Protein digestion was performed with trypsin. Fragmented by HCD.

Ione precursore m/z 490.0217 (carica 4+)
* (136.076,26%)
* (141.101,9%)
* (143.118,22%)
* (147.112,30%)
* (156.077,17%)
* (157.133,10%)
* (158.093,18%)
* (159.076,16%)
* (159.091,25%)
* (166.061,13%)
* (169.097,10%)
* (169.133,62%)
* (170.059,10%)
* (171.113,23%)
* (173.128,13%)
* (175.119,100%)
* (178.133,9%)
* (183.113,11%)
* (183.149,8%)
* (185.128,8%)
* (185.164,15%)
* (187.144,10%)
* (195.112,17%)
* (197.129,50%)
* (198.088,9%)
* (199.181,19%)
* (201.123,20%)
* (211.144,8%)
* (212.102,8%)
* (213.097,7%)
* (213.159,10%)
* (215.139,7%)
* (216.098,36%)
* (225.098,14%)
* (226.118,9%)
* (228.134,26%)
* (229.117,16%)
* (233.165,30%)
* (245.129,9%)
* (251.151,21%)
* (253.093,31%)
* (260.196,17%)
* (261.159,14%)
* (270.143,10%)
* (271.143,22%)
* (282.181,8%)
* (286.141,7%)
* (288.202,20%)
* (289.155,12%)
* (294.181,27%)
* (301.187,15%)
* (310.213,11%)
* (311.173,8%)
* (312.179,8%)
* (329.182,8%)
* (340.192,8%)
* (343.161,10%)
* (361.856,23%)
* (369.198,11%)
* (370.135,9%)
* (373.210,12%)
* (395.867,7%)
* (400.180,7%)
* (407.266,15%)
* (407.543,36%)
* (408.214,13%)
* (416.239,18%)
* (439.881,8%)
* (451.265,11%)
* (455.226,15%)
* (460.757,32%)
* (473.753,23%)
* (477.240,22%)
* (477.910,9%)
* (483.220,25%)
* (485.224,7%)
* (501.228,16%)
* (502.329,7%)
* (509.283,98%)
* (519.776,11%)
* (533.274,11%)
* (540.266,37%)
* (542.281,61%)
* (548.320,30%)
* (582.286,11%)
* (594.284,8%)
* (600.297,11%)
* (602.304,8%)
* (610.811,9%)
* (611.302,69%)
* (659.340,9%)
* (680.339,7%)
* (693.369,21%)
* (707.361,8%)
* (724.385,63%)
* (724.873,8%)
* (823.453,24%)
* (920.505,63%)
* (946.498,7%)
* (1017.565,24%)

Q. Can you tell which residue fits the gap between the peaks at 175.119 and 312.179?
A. The gap comes to 137.060. The residue that fits is histidine (H), residue mass 137.059.

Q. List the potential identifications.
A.
#1 TGGLGDVLGGLPPVLAGNGHR	near certain

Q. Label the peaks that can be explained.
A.
mz,ion
175.12,y1
312.18,y2
369.20,y3
540.27,y5
611.30,y6
724.39,y7
823.45,y8
920.51,y9
460.76,y9 2+
1017.57,y10
509.28,y10 2+
159.08,b2
216.10,b3
329.18,b4
501.23,b6
600.30,b7
158.09,y1-NH3
707.36,y7-NH3
198.09,b3-H2O
311.17,b4-H2O
483.22,b6-H2O
582.29,b7-H2O
301.19,a4
228.13,internal GGL
286.14,internal LGD
294.18,internal PPV
310.21,internal PVL
343.16,internal GLGD
407.27,internal LPPV

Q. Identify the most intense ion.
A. The annotation at m/z 175.119 is y1, which stands for the last residue (R), charge 1+.